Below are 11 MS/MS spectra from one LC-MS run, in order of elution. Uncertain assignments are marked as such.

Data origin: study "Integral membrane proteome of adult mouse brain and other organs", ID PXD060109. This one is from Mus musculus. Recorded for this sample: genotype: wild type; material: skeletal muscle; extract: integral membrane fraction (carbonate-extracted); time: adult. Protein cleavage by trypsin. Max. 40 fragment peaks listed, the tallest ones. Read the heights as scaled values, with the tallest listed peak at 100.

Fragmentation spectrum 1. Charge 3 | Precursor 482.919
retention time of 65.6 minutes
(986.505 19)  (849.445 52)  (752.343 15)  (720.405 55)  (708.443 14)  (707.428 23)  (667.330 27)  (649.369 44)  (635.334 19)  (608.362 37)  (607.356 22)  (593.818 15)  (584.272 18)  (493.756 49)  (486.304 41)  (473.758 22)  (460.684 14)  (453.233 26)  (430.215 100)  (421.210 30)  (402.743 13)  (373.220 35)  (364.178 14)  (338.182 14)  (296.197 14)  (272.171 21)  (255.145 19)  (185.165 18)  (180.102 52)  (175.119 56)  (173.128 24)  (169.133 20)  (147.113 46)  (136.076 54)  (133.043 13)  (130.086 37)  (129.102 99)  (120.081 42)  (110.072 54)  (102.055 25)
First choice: LM(ox)SLHEAYITPR
Certainty: 99%
Labelled peaks:
102.06  E immonium
110.07  H immonium
136.08  Y immonium
175.12  y1
255.15  y2-NH3
272.17  y2
338.18  int(SLH)
364.18  b6²⁺
373.22  y3
486.30  y4
493.76  y8²⁺
593.82  y10²⁺
635.33  y11-CH4SO²⁺
649.37  y5
667.33  y11²⁺
720.41  y6
849.45  y7
986.51  y8

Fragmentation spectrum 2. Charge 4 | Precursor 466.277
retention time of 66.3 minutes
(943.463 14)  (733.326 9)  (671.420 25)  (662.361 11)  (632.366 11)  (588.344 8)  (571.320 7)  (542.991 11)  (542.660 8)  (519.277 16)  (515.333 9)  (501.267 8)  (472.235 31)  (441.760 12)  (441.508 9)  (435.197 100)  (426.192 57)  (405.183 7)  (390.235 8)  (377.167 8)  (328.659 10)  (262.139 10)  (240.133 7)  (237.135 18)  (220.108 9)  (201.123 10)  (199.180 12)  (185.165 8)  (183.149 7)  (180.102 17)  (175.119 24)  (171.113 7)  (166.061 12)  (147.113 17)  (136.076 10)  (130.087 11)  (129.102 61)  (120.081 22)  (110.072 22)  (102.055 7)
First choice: VHLRPLKLDSALEKDK
Certainty: 90%
Labelled peaks:
102.06  E immonium
110.07  H immonium
129.10  y1-H2O
130.09  y1-NH3
147.11  y1
237.14  b2
262.14  y2
390.24  y3
441.51  y15⁴⁺
441.76  y15⁴⁺ 13C
501.27  y4-H2O
519.28  y4
542.66  y14³⁺
542.99  y14³⁺ 13C
588.34  y15³⁺
632.37  y5

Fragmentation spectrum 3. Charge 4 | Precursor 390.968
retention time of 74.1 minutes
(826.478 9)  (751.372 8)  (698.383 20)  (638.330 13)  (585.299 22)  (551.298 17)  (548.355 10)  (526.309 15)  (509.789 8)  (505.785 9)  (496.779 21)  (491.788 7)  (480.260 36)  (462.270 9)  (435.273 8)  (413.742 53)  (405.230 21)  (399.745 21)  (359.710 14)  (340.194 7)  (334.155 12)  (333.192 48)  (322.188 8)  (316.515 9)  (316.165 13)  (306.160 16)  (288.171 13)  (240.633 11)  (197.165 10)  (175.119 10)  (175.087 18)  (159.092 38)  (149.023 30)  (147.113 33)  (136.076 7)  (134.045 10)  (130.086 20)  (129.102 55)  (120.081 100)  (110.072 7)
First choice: KILREEGPSAFWK
Certainty: 99%
Labelled peaks:
120.08  F immonium
129.10  y1-H2O
130.09  y1-NH3
147.11  y1
159.09  W immonium
240.63  y3²⁺
306.16  int(FW-CO)
316.17  y2-NH3
333.19  y2
334.16  int(FW)
405.23  b7-NH3²⁺
413.74  b7²⁺
462.27  b8²⁺
480.26  y3
496.78  b9-H2O²⁺
505.79  b9²⁺
551.30  y4
638.33  y5
826.48  b7

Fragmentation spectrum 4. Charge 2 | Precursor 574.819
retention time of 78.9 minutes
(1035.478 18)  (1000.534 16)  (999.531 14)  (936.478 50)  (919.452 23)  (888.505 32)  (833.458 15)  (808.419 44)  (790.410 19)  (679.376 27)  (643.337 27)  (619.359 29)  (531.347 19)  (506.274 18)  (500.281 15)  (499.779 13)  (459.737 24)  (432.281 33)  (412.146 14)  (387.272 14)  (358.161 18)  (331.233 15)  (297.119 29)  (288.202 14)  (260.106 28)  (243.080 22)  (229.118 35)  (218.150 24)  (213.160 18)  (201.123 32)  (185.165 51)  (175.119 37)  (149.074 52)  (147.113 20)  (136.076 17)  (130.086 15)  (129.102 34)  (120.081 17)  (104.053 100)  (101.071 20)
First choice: VLQEYEVLR
Certainty: 99%
Labelled peaks:
101.07  Q immonium
136.08  Y immonium
175.12  y1
185.17  a2
213.16  b2
288.20  y2
387.27  y3
459.74  y7-H2O²⁺
679.38  y5
790.41  y6-H2O
808.42  y6
919.45  y7-NH3
936.48  y7
Likely co-fragmented peptide: MQEDLVTLAK/2 at m/z 574.30, with y1 147.11, y2 218.15, b2 260.11, y3 331.23, y4 432.28, y5 531.35, y8 888.51

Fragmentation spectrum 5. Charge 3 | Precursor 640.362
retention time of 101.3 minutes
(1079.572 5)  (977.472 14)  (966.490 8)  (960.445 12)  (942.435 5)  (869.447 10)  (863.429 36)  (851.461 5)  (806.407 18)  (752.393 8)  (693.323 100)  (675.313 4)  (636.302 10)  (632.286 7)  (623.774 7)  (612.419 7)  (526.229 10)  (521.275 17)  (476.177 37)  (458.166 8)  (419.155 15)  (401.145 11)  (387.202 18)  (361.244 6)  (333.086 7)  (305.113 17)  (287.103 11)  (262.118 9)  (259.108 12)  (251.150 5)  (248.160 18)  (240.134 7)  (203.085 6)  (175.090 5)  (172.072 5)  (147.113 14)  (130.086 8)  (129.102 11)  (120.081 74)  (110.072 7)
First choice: VADRLEANLEQVHLALK
Certainty: 60%
Labelled peaks:
110.07  H immonium
129.10  y1-H2O
130.09  y1-NH3
147.11  y1
869.45  b8
Likely co-fragmented peptide: MALDVEIATYR/2 at m/z 641.33, with b2 203.09, y6 752.39, y7 851.46, y8 966.49, y9 1079.57

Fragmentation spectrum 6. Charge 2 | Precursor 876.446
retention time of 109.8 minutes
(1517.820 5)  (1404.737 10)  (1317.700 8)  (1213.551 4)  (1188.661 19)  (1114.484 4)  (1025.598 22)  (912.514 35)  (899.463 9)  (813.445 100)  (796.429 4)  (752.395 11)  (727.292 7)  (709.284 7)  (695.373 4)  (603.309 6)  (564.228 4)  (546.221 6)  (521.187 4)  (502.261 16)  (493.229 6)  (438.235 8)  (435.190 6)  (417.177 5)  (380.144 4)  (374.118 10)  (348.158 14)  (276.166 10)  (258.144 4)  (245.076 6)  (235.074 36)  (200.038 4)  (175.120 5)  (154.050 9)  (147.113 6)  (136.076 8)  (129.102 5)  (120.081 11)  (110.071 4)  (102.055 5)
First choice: SM(ox)LSEYIVPLTPETR
Certainty: 99%
Labelled peaks:
102.06  E immonium
136.08  Y immonium
175.12  y1
235.07  b2
276.17  y2
348.16  b3
380.14  int(SEY)
417.18  b4-H2O
435.19  b4
493.23  int(LSEY)
502.26  y4
546.22  b5-H2O
564.23  b5
603.31  y5
709.28  b6-H2O
727.29  b6
813.45  y7
912.51  y8
1025.60  y9
1188.66  y10
1317.70  y11
1404.74  y12
1517.82  y13

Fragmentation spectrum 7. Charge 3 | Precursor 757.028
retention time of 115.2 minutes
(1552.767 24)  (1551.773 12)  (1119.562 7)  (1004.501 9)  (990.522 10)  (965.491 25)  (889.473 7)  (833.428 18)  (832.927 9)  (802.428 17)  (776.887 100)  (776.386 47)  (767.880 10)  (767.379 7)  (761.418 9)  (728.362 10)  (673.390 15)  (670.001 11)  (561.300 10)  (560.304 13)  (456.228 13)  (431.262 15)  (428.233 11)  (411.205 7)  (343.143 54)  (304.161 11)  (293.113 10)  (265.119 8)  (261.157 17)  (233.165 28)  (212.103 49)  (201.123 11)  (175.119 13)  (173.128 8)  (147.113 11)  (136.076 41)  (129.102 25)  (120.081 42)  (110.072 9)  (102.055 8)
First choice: LSLDEGGSDTESLYEIEGLNK
Certainty: 90%
Labelled peaks:
102.06  E immonium
129.10  y1-H2O
136.08  Y immonium
147.11  y1
173.13  a2
201.12  b2
261.16  y2
431.26  y4
560.30  y5
673.39  y6
802.43  y7
965.49  y8

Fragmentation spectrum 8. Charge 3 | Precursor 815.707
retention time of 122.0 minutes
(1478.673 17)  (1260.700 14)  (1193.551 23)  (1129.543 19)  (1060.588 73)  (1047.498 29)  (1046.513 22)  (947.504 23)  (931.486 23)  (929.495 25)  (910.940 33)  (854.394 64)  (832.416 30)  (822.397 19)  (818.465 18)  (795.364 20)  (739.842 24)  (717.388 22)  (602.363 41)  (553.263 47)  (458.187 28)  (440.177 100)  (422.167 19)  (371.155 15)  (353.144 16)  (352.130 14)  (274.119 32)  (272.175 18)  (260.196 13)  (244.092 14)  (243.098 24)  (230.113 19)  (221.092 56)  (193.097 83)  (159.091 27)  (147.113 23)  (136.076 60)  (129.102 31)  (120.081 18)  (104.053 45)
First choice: GYMSWITQGEVM(ox)DVDDLREGK
Certainty: 99%
Labelled peaks:
104.05  M immonium
129.10  y1-H2O
136.08  Y immonium
147.11  y1
159.09  W immonium
193.10  a2
221.09  b2
230.11  int(TQ)
274.12  int(SW)
352.13  b3
602.36  y5
717.39  y6
739.84  y13²⁺
795.36  y14-NH3²⁺
822.40  y15-CH4SO²⁺
832.42  y7
854.39  y15²⁺
910.94  y16²⁺
931.49  y8
1046.51  y9
1047.50  y18²⁺
1129.54  y10-CH4SO
1193.55  y10
1478.67  y13

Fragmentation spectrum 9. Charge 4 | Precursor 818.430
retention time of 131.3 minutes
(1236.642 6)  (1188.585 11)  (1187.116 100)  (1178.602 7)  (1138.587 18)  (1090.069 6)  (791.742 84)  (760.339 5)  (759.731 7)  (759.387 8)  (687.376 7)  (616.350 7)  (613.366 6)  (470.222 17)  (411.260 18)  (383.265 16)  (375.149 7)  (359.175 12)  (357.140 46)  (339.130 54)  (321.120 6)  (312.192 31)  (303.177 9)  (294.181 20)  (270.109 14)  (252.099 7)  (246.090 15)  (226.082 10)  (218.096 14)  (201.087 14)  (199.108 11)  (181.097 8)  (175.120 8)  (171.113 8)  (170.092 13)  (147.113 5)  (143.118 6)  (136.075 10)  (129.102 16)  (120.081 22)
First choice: (ac)-ASSSLPTLVPPGPHC(cam)LRPFTPESLAAIEQR
Certainty: 90%
Labelled peaks:
120.08  F immonium
171.11  int(PT-CO)
175.12  y1
181.10  int(PT-H2O)
199.11  int(PT)
201.09  b2
270.11  b3-H2O
294.18  int(VPP)
303.18  y2
312.19  int(LPT)
357.14  b4-H2O
375.15  b4
411.26  int(PTLV)
470.22  b5-H2O
616.35  y5
687.38  y6
759.39  y20³⁺
791.74  y21³⁺
1090.07  y19²⁺
1138.59  y20²⁺
1178.60  y21-NH3²⁺
1187.12  y21²⁺
1236.64  y22²⁺

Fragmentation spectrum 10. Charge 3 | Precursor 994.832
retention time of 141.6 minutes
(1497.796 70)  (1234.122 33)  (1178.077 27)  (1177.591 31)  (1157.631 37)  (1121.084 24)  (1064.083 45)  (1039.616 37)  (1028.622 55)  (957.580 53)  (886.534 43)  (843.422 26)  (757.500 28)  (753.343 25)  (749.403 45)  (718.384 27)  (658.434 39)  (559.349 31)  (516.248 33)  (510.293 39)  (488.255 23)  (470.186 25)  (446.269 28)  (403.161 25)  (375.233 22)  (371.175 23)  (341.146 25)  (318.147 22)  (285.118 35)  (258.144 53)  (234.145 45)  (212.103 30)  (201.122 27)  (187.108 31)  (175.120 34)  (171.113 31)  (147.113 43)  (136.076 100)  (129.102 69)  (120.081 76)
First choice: TPM(ox)GIILDALEQQEDNINKFADYISK
Certainty: 90%
Labelled peaks:
120.08  F immonium
129.10  y1-H2O
136.08  Y immonium
147.11  y1
171.11  a2
234.15  y2
318.15  a3
403.16  b4
488.26  a5
510.29  y4
516.25  b5
843.42  y7
1177.59  y20²⁺
1234.12  y21²⁺

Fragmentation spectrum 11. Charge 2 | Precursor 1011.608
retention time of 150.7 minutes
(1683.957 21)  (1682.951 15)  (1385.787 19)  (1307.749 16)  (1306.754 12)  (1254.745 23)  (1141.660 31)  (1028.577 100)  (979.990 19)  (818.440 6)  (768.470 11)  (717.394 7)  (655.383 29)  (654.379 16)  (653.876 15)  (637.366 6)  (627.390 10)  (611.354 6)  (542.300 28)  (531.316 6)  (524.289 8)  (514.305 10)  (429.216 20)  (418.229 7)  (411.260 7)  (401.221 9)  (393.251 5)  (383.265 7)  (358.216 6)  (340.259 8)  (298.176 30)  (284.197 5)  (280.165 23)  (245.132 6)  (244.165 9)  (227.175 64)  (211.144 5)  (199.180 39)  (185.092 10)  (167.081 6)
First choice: IILPSLMLLPLTWLSSPK
Certainty: 99%
Labelled peaks:
167.08  int(PS-H2O)
185.09  int(PS)
199.18  a2
211.14  int(LP)
227.18  b2
244.17  y2
245.13  int(LM)
280.17  int(LPS-H2O)
298.18  int(LPS)
340.26  b3
358.22  int(LML)
411.26  int(ILPS)
418.23  y4
429.22  int(PSLM)
514.31  int(LTWL)
531.32  y5
542.30  int(PSLML)
611.35  int(PLTWL)
655.38  int(PSLMLL)
717.39  y6
768.47  b7
818.44  y7
1028.58  y9
1141.66  y10
1254.75  y11
1385.79  y12
1682.95  y15
1683.96  y15 13C